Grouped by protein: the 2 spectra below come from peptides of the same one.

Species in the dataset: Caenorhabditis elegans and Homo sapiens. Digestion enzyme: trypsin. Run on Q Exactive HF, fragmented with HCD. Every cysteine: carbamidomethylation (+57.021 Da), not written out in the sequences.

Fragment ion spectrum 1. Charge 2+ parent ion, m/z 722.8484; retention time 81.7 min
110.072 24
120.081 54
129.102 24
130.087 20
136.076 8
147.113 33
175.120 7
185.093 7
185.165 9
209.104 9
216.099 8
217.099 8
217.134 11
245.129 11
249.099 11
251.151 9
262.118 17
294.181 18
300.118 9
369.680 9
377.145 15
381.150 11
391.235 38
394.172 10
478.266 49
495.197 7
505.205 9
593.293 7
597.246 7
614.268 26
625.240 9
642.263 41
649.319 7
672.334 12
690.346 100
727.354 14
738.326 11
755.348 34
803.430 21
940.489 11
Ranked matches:
#1 FNDQHIPDSPFK (99%)
Peak assignments:
147.113: y1
294.181: y2
391.235: y3
478.266: y4
593.293: y5
690.346: y6
803.430: y7
940.489: y8
649.319: y11(2+)
262.118: b2
377.145: b3
505.205: b4
642.263: b5
755.348: b6
129.102: y1-18
130.087: y1-17
672.334: y6-18
625.240: b5-17
738.326: b6-17
614.268: a5
727.354: a6
185.093: int(SP)
217.134: int(PF-28)
245.129: int(PF)
251.151: int(HI)
300.118: int(PDS)
381.150: int(DQH)
495.197: int(NDQH)
110.072: imm H
120.081: imm F

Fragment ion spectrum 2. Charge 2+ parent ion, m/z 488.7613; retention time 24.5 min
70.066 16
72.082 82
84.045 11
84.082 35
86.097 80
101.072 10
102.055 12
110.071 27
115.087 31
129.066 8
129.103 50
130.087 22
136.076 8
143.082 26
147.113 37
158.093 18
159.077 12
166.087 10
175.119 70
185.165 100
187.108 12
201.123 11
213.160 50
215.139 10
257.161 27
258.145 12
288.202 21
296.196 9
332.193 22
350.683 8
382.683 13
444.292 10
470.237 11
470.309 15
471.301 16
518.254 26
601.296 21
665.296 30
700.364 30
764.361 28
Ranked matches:
#1 VLVM(ox)GEGQK (99%)
Peak assignments:
147.113: y1
332.193: y3
518.254: y5
665.296: y6
764.361: y7
382.683: y7(2+)
213.160: b2
129.103: y1-18
130.087: y1-17
257.161: y2-18
258.145: y2-17
601.296: y6-64
700.364: y7-64
350.683: y7-64(2+)
185.165: a2
72.082: imm V
84.045: imm E-18
84.082: imm K-17
86.097: imm L/I
101.072: imm Q
102.055: imm E

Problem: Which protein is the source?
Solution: Calponin-homology (CH) domain-containing protein (fln-1, U4PBJ9, Caenorhabditis elegans).